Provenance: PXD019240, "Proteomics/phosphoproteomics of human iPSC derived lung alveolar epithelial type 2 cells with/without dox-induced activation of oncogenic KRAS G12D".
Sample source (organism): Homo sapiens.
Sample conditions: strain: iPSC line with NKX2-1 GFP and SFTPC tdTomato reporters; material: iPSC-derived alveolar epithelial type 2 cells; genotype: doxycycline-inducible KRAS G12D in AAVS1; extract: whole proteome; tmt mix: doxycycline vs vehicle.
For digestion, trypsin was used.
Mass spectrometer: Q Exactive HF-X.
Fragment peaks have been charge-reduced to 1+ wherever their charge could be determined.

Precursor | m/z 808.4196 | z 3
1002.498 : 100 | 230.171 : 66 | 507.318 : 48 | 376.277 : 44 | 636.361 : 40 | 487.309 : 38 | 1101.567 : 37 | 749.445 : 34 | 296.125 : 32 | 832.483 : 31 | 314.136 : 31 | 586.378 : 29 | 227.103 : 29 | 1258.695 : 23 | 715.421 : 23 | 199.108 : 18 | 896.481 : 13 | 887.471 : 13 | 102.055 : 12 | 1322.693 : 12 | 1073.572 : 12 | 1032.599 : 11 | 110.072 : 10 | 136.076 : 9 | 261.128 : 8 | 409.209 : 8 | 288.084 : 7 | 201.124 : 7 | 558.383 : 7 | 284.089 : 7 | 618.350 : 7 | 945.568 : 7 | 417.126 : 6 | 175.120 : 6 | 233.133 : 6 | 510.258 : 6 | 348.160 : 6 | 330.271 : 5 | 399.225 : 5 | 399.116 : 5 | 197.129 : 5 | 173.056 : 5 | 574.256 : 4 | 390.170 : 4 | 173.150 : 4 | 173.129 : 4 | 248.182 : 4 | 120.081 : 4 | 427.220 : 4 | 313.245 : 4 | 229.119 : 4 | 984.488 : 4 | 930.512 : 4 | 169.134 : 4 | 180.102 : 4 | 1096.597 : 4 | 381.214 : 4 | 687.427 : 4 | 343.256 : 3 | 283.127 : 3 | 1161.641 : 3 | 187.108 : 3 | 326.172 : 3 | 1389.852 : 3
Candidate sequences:
  K(tmt)EVEGDDVPESIM(ox)LEMK(tmt) [almost certain]
Molecular formula: C98[13C]8H177N21[15N]2O36S2 | Monoisotopic mass: 2422.2377 Da | Precursor mass error: -0.3 ppm | Bonds covered: 12 of 16 | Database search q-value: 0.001 | Species: Homo sapiens | Order not fixed by the main ion series: K1-E2, G5-D6, P9-E10, S11-I12
What each peak is:
1002.498 : 100 = b7 | 230.171 : 66 = intact tag | 507.318 : 48 = y2 | 376.277 : 44 = y1 | 636.361 : 40 = y3 | 487.309 : 38 = b2 | 1101.567 : 37 = b8 | 749.445 : 34 = y4 | 296.125 : 32 = int PES-H2O | 832.483 : 31 = y5-CH4SO | 314.136 : 31 = int PES | 586.378 : 29 = b3 | 227.103 : 29 = int PE | 1258.695 : 23 = y9-CH4SO | 715.421 : 23 = b4 | 199.108 : 18 = int PE-CO | 896.481 : 13 = y5 | 887.471 : 13 = b6 | 102.055 : 12 = immonium E | 1322.693 : 12 = y9 | 1073.572 : 12 = a8 | 1032.599 : 11 = y7-CH4SO | 110.072 : 10 = n/a | 136.076 : 9 = n/a | 261.128 : 8 = int IM(ox) | 409.209 : 8 = n/a | 288.084 : 7 = int GDD | 201.124 : 7 = int SI | 558.383 : 7 = a3 | 284.089 : 7 = n/a | 618.350 : 7 = y3-H2O | 945.568 : 7 = y6-CH4SO | 417.126 : 6 = int EGDD | 175.120 : 6 = n/a | 233.133 : 6 = int IM(ox)-CO | 510.258 : 6 = n/a | 348.160 : 6 = int SIM(ox) | 330.271 : 5 = a1 | 399.225 : 5 = n/a | 399.116 : 5 = n/a | 197.129 : 5 = int VP | 173.056 : 5 = int GD | 574.256 : 4 = int PESIM(ox) | 390.170 : 4 = int M(ox)LE | 173.150 : 4 = n/a | 173.129 : 4 = int SI-CO | 248.182 : 4 = n/a | 120.081 : 4 = n/a | 427.220 : 4 = int PESI | 313.245 : 4 = n/a | 229.119 : 4 = int EV | 984.488 : 4 = b7-H2O | 930.512 : 4 = n/a | 169.134 : 4 = int VP-CO | 180.102 : 4 = n/a | 1096.597 : 4 = y7 | 381.214 : 4 = n/a | 687.427 : 4 = a4 | 343.256 : 3 = n/a | 283.127 : 3 = n/a | 1161.641 : 3 = y8-CH4SO | 187.108 : 3 = n/a | 326.172 : 3 = int VPE | 1389.852 : 3 = n/a